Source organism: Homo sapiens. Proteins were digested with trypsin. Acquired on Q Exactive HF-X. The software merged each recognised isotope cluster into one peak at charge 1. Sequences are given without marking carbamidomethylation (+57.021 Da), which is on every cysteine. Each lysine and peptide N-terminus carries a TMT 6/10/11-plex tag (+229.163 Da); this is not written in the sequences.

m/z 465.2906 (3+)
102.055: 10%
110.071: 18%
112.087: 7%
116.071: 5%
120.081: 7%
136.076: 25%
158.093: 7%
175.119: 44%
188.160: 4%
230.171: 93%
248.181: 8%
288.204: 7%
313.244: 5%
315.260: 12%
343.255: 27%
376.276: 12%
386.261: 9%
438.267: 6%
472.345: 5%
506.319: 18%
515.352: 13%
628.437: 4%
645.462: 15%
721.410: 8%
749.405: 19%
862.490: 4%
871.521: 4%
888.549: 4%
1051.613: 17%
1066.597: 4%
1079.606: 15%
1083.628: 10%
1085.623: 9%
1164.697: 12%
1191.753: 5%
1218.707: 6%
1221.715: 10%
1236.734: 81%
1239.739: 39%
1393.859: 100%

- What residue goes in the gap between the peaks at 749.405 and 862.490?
  Difference 113.085, in line with leucine or isoleucine (L/I) (residue mass 113.084).

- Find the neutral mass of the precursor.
  1392.850 Da, obtained as 3 × (m/z − 1.00728).

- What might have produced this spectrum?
  LYNELKR (confidence 99%)

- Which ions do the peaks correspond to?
  imm(E) = 102.055, imm(R-17) = 112.087, imm(Y) = 136.076, y1-17 = 158.093, y1 = 175.119, intact tag = 230.171, a1 = 315.260, b1 = 343.255, b2 = 506.319, y2-17 = 515.352, y3-17 = 628.437, y3 = 645.462, a4 = 721.410, b4 = 749.405, b5 = 862.490, y5-17 = 871.521, y5 = 888.549, y6 = 1051.613, p = 1393.859

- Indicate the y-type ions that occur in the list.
  y1, y3, y5 and y6.

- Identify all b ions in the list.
  b1, b2, b4 and b5.

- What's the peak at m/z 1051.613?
  Peak at m/z 1051.613, assigned y6: the last 6 residues (YNELKR), charge 1+.

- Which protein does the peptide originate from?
  Polyribonucleotide 5'-hydroxyl-kinase Clp1 (CLP1, Q92989), residues 262 to 268.